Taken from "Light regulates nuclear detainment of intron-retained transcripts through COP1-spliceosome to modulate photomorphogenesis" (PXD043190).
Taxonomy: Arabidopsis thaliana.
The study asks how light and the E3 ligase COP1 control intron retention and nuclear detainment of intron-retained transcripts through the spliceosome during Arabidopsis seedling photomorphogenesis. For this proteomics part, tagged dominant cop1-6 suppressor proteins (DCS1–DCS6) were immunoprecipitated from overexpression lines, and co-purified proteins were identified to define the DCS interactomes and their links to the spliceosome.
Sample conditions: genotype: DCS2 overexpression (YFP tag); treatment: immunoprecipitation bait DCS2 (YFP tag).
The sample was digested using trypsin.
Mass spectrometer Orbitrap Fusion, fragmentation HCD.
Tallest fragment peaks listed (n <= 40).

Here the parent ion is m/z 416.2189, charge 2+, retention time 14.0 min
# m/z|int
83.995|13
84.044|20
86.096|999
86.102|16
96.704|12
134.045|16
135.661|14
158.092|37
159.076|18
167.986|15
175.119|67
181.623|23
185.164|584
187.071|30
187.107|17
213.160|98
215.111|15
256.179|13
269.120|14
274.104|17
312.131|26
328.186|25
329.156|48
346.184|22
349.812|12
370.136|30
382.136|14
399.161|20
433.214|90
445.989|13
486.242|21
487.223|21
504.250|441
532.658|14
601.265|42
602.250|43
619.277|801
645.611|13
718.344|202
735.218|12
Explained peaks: 86.096 -> immonium L/I, 619.277 -> y6, 185.164 -> a2, 504.250 -> y5, 718.344 -> y7, 213.160 -> b2, 433.214 -> y4, 175.119 -> y1, 329.156 -> y3-NH3, 602.250 -> y6-NH3, 601.265 -> y6-H2O, 158.092 -> y1-NH3, 187.071 -> internal-DA, 328.186 -> b3, 346.184 -> y3, 486.242 -> y5-H2O, 487.223 -> y5-NH3, 159.076 -> internal-AS, 274.104 -> internal-DAS, 215.111 -> y2-NH3
Call: IVDASNGR
Assignment confidence: very high
Chemical formula: C33H58N12O13
Monoisotopic mass: 830.4246 Da
Mass error: -1.7 ppm
Bonds covered: 6 of 7
Stretches of unproven order: N6-G7